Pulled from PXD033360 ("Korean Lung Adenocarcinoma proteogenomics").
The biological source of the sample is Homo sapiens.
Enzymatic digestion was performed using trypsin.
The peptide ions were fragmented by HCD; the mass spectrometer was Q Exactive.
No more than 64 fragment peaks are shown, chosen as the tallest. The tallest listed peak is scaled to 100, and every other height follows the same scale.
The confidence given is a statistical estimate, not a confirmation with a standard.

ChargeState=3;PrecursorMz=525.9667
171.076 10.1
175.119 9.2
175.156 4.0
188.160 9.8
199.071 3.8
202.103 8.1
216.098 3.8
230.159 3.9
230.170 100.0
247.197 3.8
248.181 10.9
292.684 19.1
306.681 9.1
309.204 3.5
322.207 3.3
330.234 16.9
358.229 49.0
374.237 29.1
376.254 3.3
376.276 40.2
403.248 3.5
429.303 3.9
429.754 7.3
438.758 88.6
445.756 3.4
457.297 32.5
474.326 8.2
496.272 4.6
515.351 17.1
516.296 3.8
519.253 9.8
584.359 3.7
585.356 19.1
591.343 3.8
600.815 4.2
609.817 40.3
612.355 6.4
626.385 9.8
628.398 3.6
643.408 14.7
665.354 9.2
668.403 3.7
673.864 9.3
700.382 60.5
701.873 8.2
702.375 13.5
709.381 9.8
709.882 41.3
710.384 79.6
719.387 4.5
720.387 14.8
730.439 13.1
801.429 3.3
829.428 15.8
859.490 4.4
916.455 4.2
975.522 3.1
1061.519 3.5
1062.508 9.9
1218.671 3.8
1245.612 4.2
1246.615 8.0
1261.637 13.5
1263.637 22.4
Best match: [TMT6plex]-QVQDESQRK[TMT6plex] - 99%
PTMs: a TMT 6/10/11-plex tag on the N-terminus and a TMT 6/10/11-plex tag on K9; Chemical formula: C60[13C]8H116N18[15N]2O22; Calculated mass: 1574.8782 Da; Mass error: +0.0 ppm; Share of listed intensity explained: 54%; Bonds covered: 7 of 8; Stretches of unproven order: Q7-R8
Peak labels: 216.098 -> internal-SQ; 230.170 -> whole tag; 322.207 -> y3-NH3++; 330.234 -> a1; 358.229 -> b1; 374.237 -> y4++; 376.276 -> y1; 429.303 -> a2; 429.754 -> y5-H2O++; 438.758 -> y5++; 457.297 -> b2; 496.272 -> y6++; 515.351 -> y2-NH3; 585.356 -> b3; 600.815 -> b8++; 643.408 -> y3-NH3; 700.382 -> b4; 730.439 -> y4-NH3; 801.429 -> a5; 829.428 -> b5; 859.490 -> y5-NH3; 916.455 -> b6; 1218.671 -> y8